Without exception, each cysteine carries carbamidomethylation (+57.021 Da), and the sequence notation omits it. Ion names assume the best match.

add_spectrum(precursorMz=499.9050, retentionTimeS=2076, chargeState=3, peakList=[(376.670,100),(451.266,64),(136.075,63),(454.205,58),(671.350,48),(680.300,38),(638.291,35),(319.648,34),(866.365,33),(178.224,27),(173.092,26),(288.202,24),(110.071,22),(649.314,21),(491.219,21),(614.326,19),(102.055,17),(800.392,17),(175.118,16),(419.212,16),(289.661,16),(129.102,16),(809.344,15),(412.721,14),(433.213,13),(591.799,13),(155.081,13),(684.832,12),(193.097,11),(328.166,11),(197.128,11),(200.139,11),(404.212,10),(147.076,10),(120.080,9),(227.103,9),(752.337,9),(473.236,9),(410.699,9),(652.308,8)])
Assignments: {"y1": 175.12, "y2": 288.20, "y3": 451.27, "y4": 614.33, "y5": 671.35, "y6": 800.39, "y9++": 591.80, "y10++": 649.31, "y10+++": 433.21, "y11++": 684.83, "b4-H2O": 454.21, "b6-H2O": 680.30, "b7-H2O": 809.34, "b8-H2O": 866.37, "a1": 102.06, "a2": 173.09, "internal PE": 227.10, "imm. Y": 136.08}
First choice: EADRPEEGYYIR
Assignment confidence: secure, 99%
Next best: -
Modifications: none
Elemental formula: C65H96N18O23
Theoretical neutral mass: 1496.6896 Da
Order not shown by the fragments: R4-E6

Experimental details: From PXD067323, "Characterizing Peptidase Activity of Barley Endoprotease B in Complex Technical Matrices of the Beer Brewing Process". The study's record names Hordeum vulgare subsp. vulgare and Komagataella phaffii. Barley, malt, wort and beer extracts buffer-exchanged (10 kDa), incubated with r-HvEPB or water (42 °C, 24 h), heat-inactivated; <10 kDa peptidome permeate collected, dried; LC-MS/MS on Orbitrap Fusion Lumos. Protease digestion: not performed. Tandem mass spectra were obtained on Orbitrap Fusion Lumos by means of HCD fragmentation.